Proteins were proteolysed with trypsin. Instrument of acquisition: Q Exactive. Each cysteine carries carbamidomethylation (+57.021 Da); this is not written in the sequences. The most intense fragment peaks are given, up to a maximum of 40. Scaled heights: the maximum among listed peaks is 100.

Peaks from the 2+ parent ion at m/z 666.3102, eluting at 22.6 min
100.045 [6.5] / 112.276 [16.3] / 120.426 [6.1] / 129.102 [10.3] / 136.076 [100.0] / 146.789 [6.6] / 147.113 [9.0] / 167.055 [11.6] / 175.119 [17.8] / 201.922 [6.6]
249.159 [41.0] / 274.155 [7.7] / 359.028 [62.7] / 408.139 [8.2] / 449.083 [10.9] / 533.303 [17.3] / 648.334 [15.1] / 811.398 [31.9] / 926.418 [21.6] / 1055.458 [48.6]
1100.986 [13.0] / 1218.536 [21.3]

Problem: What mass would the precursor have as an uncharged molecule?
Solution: 1330.606 Da, from (m/z − 1.00728) × 2.

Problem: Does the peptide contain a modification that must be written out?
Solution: Negative.

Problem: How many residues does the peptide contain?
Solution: It contains 10 residues.

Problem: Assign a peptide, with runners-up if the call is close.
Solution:
  IYEDYDKTER	firm

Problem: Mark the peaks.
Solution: y1 175.119; y4 533.303; y5 648.334; y6 811.398; y7 926.418; y8 1055.458; y9 1218.536; a2 249.159; int. YED 408.139; Y immonium 136.076

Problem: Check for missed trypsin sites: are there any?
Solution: The sequence shows 1: after K7.

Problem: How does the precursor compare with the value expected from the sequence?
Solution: Theoretical m/z 666.3093; mass error +1.3 ppm.